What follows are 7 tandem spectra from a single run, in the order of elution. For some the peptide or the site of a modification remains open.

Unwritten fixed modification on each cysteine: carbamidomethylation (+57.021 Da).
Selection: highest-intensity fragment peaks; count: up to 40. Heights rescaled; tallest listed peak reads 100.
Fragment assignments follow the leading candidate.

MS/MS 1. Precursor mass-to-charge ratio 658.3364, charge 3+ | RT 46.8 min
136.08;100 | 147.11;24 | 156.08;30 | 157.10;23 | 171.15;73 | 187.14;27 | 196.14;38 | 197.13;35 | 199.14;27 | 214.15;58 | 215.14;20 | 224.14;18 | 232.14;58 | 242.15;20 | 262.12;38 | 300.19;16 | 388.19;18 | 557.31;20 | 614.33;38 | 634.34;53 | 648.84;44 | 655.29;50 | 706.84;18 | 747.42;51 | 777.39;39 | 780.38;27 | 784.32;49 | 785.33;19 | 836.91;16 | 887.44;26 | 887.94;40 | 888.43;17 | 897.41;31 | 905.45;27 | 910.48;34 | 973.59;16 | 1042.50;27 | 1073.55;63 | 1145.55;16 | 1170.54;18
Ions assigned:
136.08: immonium Y
171.15: a2
187.14: int(TL-CO)
197.13: int(TL-H2O)
199.14: b2
215.14: int(TL)
232.14: y2
262.12: int(FN)
300.19: b3
557.31: y5
614.33: y6
706.84: y12 2+
777.39: y7
780.38: y13 2+
836.91: y14 2+
887.44: y15 2+
887.94: y15 2+ 13C
888.43: y8-NH3
905.45: y8
1042.50: y9
Shortlist:
- VVTLFNQQHQYGPIDGR via the M+1 peak: 0.90
Formula: C88H134N26O26
Calculated monoisotopic mass: 1970.9963 Da
Neutral mass: 1971.987 Da (M+1 peak)
Order not shown by the fragments: N6-Q8, P13-D15, G16-R17

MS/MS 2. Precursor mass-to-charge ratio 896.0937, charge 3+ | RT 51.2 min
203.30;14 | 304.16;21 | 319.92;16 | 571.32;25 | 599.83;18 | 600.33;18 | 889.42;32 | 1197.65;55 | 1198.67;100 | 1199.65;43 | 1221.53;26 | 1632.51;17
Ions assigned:
304.16: y2
571.32: y5
889.42: y8
1221.53: y11
Shortlist:
- LKPEEYQGGTFTISNMGM(ox)NPAVER via the M+1 peak: 0.55
- something else: 0.45
Neutral mass: 2685.259 Da (M+1 peak)

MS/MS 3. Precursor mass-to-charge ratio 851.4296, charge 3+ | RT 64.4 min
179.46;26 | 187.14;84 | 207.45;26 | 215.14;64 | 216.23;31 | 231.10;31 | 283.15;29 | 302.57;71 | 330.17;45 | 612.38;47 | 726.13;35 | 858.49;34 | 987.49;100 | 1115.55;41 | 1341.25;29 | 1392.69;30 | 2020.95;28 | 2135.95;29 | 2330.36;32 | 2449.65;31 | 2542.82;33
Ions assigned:
187.14: a2
215.14: b2
330.17: b3
612.38: y6
1392.69: y12
2020.95: y18-NH3
Shortlist:
- TLDLASSDEVKNQDIYM(ox)PLGGLR via the M+1 peak: 0.60
- something else: 0.40
Neutral mass: 2551.267 Da (M+1 peak)

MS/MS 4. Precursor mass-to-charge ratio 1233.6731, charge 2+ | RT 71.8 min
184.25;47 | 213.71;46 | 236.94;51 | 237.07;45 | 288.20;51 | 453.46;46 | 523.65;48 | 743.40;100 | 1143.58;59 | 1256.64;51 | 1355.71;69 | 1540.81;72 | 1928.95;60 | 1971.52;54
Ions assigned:
743.40: y9
1143.58: y13
1256.64: y14
1355.71: y15
1540.81: y18
Shortlist:
- VVVSQVAELGGAVITGQNPASAGGVGK via the M+1 peak: 0.60
- something else: 0.40
Neutral mass: 2465.332 Da (M+1 peak)

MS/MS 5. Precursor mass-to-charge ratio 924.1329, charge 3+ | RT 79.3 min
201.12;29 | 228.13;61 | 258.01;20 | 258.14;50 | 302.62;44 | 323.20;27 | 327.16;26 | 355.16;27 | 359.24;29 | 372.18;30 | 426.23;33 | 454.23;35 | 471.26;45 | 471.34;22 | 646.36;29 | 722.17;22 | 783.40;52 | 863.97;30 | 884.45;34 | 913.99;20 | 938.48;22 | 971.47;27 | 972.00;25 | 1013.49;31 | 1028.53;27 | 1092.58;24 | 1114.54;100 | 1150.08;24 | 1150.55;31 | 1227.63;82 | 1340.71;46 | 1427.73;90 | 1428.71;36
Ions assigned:
201.12: int(LS)
228.13: int(LN)
258.14: b3
355.16: b4-NH3
359.24: y3
372.18: b4
454.23: b5-NH3
471.26: b5
646.36: y6
783.40: y7
863.97: y16 2+
884.45: y8
972.00: y18 2+
1013.49: y9
1028.53: y19 2+
1114.54: y10
1150.55: y21 2+
1227.63: y11
1340.71: y12
1427.73: y13
Shortlist:
- SGLNVDELDTAN(deam)LSLLTETHATDLAR: 0.65
- SGLNVDELDTANLSLLTETHATDLAR via the M+1 peak: 0.15
- something else: 0.20
The 1 Da shift has two readings: isotope or deamidation.
Neutral mass: 2769.377 Da

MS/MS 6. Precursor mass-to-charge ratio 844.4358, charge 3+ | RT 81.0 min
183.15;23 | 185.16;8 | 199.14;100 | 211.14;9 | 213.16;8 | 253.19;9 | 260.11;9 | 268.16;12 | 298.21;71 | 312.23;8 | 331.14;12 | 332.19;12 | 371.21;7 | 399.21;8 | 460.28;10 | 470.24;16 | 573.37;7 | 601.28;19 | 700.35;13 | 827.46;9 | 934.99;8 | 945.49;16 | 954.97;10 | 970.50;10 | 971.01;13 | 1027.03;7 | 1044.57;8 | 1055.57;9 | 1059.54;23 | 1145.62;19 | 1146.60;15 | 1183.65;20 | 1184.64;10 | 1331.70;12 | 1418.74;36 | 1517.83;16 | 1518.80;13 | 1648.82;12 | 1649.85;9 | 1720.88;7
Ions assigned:
331.14: b3
827.46: y7
934.99: y17 2+
970.50: y18 2+
971.01: y18 2+ 13C
1027.03: y19 2+
1055.57: y9
1183.65: y11
Shortlist:
- MAQFLASELENLGAEVEQRPLGK via the M+1 peak: 0.90
Formula: C110H180N30O36S
Calculated monoisotopic mass: 2529.2897 Da
Neutral mass: 2530.286 Da (M+1 peak)
Order not shown by the fragments: M1-Q3, S7-L12, G13-A14, E15-V16, E17-K23

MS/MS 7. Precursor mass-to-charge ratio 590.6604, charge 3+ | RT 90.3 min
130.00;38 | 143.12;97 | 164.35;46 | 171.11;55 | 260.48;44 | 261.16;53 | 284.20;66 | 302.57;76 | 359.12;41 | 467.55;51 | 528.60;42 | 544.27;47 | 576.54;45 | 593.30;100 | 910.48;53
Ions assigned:
143.12: a2
171.11: b2
261.16: int(LF)
284.20: b3
593.30: y5
910.48: y8
Shortlist:
- AVLFLSDIFGLFNNAK via the M+1 peak: 0.90
Formula: C85H129N19O22
Calculated monoisotopic mass: 1767.9560 Da
Neutral mass: 1768.959 Da (M+1 peak)
Order not shown by the fragments: A1-V2, F4-I8, F9-L11, F12-K16

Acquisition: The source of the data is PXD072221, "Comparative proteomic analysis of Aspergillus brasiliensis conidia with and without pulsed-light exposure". In terms of species, the sample is from Aspergillus brasiliensis CBS 101740. Recorded for this sample: strain: CBS 101740; material: conidia; treatment: pulsed light; dose: 1.24 J/cm2. Peptides were produced with trypsin as the protease. What were the spectra measured on? Q Exactive HF.